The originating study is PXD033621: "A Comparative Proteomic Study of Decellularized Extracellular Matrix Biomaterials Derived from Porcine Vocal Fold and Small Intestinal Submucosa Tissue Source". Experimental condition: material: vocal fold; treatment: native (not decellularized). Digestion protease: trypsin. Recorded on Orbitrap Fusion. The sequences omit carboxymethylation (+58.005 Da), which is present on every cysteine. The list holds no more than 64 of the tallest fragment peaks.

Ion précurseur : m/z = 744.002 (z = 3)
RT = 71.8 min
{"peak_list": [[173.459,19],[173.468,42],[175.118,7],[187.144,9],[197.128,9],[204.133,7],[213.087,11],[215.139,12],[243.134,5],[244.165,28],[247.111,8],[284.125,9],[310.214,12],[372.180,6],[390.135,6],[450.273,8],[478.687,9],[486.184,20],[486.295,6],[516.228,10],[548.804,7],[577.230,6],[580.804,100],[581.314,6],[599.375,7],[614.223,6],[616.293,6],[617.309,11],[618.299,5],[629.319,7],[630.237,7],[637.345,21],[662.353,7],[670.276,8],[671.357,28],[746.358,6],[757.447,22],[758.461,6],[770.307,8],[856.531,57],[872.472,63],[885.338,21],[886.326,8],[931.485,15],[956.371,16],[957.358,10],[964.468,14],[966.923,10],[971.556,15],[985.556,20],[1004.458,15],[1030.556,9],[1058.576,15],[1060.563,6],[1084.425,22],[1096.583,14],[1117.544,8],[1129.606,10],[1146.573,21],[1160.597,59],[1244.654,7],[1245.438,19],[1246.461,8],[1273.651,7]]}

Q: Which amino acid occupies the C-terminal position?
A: It is lysine (K).

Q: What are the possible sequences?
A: KCSYTEDAQCIDGTIEIPK 99%

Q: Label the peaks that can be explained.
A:
244.17	y2
486.30	y4
599.38	y5
757.45	y7
872.47	y8
985.56	y9
1146.57	y10
770.31	b6
885.34	b7
956.37	b8
478.69	b8^2
1084.43	b9
1245.44	b10
614.22	b10-H2O^2
390.14	int CID
Likely interfering peptide: GSPDASDPPLVFVGK [z=2] - y2 204.13, y4 450.27, b7 630.24, y8 856.53, y9 971.56, y12 1244.65